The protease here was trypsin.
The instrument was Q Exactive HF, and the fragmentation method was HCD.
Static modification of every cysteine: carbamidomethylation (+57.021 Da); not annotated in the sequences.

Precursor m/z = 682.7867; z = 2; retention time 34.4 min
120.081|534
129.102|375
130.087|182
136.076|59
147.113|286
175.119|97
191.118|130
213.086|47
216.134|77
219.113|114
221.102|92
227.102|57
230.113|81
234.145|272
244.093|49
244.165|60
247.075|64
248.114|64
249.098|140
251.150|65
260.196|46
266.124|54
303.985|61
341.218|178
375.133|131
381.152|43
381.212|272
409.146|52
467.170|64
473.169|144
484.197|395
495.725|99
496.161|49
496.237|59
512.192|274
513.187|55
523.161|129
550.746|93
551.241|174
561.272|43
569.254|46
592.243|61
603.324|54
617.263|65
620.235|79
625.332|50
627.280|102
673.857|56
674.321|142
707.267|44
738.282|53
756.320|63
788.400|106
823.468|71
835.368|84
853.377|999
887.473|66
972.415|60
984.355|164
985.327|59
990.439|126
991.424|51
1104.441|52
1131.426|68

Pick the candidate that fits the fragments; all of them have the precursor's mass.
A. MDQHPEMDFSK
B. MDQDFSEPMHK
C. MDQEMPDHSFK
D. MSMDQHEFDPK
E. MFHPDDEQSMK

Choose A, MDQHPEMDFSK. Count the b and y ions that match: 16 for A, 6 for B, 8 for C, 3 for D and 2 for E.

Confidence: 99%
Assigned peaks: 853.377: y7; 120.081: imm(F); 484.197: a4; 129.102: y1-H2O; 147.113: y1; 512.192: b4; 234.145: y2; 381.212: y3; 130.087: y1-NH3; 551.241: y9-NH3²⁺; 984.355: b8; 473.169: internal PEMD; 375.133: b3; 990.439: y8; 627.280: y5; 495.725: y8²⁺; 550.746: y9-H2O²⁺; 835.368: y7-H2O; 620.235: internal PEMDF; 216.134: y2-H2O; 1131.426: b9; 617.263: y10²⁺; 247.075: b2; 756.320: y6; 972.415: y8-H2O; 496.237: y4; 227.102: internal PE; 266.124: internal QH; 738.282: b6; 244.093: internal DQ; 707.267: internal PEMDFS; 381.152: internal DQH